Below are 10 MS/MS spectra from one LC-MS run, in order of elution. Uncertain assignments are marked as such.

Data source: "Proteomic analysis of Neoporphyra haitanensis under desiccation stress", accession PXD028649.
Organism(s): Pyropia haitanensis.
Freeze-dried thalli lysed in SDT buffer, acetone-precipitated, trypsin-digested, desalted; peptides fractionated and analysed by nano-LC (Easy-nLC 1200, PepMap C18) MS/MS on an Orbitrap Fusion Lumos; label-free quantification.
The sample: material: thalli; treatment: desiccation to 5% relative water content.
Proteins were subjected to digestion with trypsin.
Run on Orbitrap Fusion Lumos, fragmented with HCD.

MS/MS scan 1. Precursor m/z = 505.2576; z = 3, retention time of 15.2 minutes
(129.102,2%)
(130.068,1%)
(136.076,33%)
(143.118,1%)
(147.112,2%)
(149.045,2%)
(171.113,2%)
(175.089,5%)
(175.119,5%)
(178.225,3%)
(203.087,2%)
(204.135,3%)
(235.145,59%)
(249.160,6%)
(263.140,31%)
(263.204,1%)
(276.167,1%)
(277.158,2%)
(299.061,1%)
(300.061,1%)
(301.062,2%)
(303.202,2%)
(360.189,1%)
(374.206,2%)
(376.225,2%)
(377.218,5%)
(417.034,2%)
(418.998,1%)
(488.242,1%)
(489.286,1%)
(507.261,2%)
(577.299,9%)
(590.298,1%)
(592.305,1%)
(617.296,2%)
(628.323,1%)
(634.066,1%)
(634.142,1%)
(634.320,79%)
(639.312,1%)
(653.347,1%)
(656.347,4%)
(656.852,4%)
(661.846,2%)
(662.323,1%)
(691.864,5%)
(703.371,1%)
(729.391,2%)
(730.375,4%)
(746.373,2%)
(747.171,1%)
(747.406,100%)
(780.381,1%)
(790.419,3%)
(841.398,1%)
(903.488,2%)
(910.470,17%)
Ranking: unassigned
Precursor neutral mass: 1512.751 Da

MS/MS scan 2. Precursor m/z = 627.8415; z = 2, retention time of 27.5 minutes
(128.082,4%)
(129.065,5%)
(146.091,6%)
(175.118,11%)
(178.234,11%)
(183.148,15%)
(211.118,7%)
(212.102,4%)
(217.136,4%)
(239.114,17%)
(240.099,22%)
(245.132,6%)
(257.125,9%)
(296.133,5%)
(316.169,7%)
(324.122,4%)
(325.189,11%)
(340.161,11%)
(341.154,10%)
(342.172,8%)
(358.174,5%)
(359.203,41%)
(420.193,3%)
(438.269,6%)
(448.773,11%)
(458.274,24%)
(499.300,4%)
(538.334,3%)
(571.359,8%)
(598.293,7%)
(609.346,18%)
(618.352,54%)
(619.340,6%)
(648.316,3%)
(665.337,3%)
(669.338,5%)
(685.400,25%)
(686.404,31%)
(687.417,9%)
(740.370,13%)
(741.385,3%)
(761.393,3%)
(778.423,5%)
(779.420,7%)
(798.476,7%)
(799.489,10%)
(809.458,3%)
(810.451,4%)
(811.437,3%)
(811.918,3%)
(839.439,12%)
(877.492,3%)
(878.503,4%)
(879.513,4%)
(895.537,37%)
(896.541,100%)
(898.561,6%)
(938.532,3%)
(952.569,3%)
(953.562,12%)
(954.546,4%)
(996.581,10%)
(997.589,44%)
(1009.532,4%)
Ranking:
1. LMAVVAAPNPDR isolated at M+1: 75%
Precursor neutral mass: 1253.668 Da (M+1 peak)
Peaks accounted for:
- 740.37: y7+
- 839.44: y8+
- 175.12: y1+
- 316.17: b3+
- 598.29: y5+
- 245.13: b2+
- 669.34: y6+
- 217.14: a2+
- 1009.53: y10+

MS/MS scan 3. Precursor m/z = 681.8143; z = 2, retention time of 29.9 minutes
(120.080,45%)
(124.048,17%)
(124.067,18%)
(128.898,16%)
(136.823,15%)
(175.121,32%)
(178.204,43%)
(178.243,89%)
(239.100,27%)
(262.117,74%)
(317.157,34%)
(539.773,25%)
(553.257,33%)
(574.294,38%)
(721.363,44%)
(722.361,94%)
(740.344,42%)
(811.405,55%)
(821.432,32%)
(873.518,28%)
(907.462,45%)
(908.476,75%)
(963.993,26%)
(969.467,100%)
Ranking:
1. FGGMGTATFSTER isolated at M+1: 85%
Precursor neutral mass: 1361.614 Da (M+1 peak)
Peaks accounted for:
- 969.47: y9+
- 722.36: y6-H2O+
- 262.12: b3+
- 811.41: y7+
- 120.08: immonium F
- 740.34: y6+
- 175.12: y1+

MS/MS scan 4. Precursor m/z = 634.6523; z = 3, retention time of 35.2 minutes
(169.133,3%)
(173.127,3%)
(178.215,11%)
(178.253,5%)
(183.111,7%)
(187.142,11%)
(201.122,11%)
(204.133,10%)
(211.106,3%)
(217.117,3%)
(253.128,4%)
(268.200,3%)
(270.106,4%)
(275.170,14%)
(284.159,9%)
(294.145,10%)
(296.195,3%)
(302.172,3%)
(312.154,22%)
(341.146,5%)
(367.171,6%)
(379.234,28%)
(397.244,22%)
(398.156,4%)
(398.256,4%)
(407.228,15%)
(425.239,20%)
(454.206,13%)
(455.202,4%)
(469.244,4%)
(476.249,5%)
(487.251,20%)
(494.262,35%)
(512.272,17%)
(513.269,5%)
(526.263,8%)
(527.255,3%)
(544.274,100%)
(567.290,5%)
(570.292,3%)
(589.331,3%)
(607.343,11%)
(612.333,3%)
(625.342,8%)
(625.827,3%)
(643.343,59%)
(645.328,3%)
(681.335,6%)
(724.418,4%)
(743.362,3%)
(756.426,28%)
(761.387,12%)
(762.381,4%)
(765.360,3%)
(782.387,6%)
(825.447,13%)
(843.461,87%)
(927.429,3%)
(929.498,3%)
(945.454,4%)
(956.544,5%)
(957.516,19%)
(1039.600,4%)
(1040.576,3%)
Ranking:
1. KAFLEDGPVYTNISGGPH: 90%
Precursor neutral mass: 1900.935 Da
Peaks accounted for:
- 957.52: b9+
- 454.21: y5+
- 761.39: b7+
- 183.11: b2-NH3+
- 681.34: y7+
- 367.17: y4+
- 782.39: y8+
- 567.29: y6+
- 945.45: y9+
- 253.13: y2+
- 927.43: y9-H2O+
- 765.36: y8-NH3+
- 589.33: b5+
- 743.36: b7-H2O+

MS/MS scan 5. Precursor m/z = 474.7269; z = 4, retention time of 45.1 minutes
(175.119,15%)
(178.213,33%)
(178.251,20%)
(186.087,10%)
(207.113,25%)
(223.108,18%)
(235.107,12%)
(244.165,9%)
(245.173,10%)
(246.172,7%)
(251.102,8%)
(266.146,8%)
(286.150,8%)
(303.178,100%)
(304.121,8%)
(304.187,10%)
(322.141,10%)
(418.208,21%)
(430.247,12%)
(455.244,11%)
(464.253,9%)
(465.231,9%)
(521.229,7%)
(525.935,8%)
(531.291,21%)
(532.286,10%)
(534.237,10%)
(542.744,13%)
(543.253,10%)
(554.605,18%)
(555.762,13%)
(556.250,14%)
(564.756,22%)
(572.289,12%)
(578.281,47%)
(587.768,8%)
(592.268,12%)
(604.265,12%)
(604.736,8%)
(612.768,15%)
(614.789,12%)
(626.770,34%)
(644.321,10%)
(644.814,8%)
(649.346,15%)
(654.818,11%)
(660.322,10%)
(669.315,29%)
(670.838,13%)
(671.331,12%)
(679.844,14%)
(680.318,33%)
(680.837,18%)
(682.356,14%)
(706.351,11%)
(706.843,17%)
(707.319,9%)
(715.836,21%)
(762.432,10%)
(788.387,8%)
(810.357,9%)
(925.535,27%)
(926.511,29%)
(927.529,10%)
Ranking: no peptide assigned
Precursor neutral mass: 1894.878 Da

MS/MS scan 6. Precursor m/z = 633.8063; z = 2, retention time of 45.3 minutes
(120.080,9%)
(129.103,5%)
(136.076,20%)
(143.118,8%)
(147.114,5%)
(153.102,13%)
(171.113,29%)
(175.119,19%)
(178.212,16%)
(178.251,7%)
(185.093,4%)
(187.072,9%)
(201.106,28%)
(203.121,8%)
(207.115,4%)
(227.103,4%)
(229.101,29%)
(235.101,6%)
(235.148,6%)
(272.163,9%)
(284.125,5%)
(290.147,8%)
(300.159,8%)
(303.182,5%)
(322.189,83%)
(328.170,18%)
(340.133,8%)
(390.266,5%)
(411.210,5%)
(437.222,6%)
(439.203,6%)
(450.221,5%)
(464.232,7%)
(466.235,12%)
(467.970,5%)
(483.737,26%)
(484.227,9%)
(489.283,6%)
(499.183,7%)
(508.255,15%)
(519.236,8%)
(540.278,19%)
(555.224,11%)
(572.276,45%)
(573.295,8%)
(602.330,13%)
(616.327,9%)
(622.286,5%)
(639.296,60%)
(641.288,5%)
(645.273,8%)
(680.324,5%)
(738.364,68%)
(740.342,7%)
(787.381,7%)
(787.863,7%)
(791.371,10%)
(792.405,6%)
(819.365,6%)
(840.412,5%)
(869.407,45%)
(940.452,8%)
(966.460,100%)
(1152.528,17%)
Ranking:
1. LGEPMVMADFR isolated at M+1: 99%
Precursor neutral mass: 1265.598 Da (M+1 peak)
Peaks accounted for:
- 966.46: y8+
- 322.19: y2+
- 738.36: y6+
- 639.30: y5+
- 869.41: y7+
- 171.11: b2+
- 229.10: int PM
- 201.11: int PM-CO
- 483.74: y8++
- 175.12: y1+
- 328.17: int PMV
- 1152.53: y10+
- 508.26: y4+
- 153.10: b2-H2O+
- 272.16: a3+
- 120.08: immonium F
- 187.07: int GE
- 300.16: b3+
- 143.12: a2+
- 645.27: int PMVMAD
- 740.34: b7-H2O+
- 437.22: y3+
- 284.13: int GEP
- 227.10: int EP

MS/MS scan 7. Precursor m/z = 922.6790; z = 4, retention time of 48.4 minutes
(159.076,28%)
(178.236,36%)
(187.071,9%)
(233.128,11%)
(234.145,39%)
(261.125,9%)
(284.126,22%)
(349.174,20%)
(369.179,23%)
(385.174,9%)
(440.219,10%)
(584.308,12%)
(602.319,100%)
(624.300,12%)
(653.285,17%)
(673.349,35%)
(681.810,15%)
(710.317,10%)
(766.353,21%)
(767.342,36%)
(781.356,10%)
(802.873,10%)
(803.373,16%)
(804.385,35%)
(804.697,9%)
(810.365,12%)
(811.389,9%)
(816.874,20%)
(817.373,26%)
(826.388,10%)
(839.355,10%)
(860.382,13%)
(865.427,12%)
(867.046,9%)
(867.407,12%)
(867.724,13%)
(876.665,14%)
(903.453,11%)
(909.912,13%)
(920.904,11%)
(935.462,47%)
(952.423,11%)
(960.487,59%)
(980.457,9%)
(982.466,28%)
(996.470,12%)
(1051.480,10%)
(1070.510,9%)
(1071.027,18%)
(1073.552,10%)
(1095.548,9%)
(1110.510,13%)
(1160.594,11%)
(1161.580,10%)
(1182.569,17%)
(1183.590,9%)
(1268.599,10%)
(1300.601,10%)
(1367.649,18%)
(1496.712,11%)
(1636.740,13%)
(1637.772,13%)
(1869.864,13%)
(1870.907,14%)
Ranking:
1. DAPGETMHIVMNHDGNVPYLEGQSIGVM[Oxidation]APGVDAK with a sodium ion in place of a proton (+21.982 Da); the site is not settled: 35%
2. DAPGETMHIVMNHDGNVPYLEGQSIGVMAP[Oxidation]GVDAK with a sodium ion in place of a proton (+21.982 Da) (unlocalised): 5%
Same sequence; the site is what is uncertain.
Precursor neutral mass: 3686.687 Da
Peaks accounted for for the leading candidate:
- 935.46: y18++
- 982.47: y10+
- 159.08: a2+
- 284.13: b3+
- 1367.65: y14+
- 1182.57: y12+
- 909.91: b17++
- 903.45: y18-CH4SO++
- 1496.71: y15+
- 952.42: b9+
- 1051.48: b10+
- 826.39: y8+
- 187.07: b2+
- 385.17: int PGET
- 1070.51: y21++
- 1095.55: y11+

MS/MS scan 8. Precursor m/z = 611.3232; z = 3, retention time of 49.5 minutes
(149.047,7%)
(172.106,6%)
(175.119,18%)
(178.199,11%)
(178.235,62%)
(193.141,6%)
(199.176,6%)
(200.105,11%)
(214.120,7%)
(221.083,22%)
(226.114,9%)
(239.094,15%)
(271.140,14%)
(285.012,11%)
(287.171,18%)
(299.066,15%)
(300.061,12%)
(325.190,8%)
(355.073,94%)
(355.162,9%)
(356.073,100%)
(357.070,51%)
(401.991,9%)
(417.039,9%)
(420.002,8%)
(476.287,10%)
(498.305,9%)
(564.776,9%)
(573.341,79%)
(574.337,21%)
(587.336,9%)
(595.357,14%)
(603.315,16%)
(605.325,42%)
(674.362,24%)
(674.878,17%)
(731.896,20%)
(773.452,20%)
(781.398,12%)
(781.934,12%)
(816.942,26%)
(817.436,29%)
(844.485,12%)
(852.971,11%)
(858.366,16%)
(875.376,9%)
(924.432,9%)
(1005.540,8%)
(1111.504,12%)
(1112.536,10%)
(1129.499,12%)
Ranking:
1. QAAVDAPEALASIPSLTR plus a sodium ion in place of a proton (+21.982 Da), site not determined: 90%
Precursor neutral mass: 1830.948 Da
Peaks accounted for:
- 573.34: y5+
- 605.33: precursor-H2O+++
- 817.44: y16++ isotope
- 816.94: y16++
- 674.36: y13++
- 773.45: y7+
- 287.17: y5++
- 175.12: y1+
- 858.37: b9-NH3+
- 271.14: b3+
- 844.49: y8+
- 1129.50: b12-NH3+
- 200.11: b2+
- 476.29: y4+
- 875.38: b9+
- 172.11: a2+

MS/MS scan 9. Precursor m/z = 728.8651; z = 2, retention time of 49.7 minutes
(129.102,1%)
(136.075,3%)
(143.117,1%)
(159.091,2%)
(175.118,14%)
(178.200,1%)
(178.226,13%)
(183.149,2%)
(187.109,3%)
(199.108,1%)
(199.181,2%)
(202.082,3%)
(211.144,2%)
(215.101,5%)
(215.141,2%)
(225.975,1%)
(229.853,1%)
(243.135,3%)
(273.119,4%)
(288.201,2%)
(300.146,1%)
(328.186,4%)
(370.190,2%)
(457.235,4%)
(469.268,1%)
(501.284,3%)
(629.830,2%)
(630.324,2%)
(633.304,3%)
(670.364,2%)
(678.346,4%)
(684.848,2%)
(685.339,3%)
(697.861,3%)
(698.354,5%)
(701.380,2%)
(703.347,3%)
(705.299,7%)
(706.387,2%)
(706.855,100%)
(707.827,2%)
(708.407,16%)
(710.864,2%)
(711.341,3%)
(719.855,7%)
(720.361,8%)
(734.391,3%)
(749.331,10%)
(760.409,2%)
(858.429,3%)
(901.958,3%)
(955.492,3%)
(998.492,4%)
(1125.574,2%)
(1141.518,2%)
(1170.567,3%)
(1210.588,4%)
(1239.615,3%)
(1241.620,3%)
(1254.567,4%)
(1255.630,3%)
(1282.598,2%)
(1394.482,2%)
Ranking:
1. TPGWGLDGVYTLR plus a sodium ion in place of a proton (+21.982 Da), site not determined: 35%
Precursor neutral mass: 1455.716 Da
Peaks accounted for:
- 708.41: y6+
- 175.12: y1+
- 749.33: b7+
- 720.36: precursor-NH3++
- 719.86: precursor-H2O++
- 678.35: y12++
- 998.49: y9-NH3+
- 136.08: immonium Y
- 288.20: y2+
- 1282.60: b12+
- 159.09: immonium W
- 199.11: b2+

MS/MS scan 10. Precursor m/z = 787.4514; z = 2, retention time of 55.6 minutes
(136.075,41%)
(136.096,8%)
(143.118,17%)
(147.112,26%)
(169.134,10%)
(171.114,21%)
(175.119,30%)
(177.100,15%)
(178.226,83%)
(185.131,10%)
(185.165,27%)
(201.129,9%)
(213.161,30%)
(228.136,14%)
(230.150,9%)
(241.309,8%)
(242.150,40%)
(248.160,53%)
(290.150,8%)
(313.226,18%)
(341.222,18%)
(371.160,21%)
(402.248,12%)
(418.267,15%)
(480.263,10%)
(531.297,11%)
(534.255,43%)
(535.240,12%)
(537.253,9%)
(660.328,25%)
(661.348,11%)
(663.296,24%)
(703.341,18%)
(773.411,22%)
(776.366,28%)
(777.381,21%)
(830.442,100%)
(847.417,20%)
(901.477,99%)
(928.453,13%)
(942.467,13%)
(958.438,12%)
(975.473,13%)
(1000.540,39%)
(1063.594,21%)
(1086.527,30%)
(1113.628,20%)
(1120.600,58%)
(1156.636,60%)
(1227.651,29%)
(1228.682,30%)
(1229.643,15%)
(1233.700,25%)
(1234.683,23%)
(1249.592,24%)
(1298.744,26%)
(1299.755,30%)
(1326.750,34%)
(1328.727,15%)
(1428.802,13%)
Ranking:
1. LGAVLGPQAIVDAVTK + a sodium ion in place of a proton (+21.982 Da) (site open): 90%
Precursor neutral mass: 1572.888 Da
Peaks accounted for:
- 1156.64: b12+
- 1120.60: y11+
- 248.16: y2+
- 242.15: b3+
- 1326.75: b14+
- 1299.76: a14+ isotope
- 1227.65: b13+
- 1298.74: a14+
- 147.11: y1+
- 1233.70: y12+
- 171.11: b2+
- 1063.59: y10+
- 341.22: b4+
- 313.23: a4+
- 143.12: a2+
- 418.27: y4+
- 228.14: int GAV
- 230.15: y2-H2O+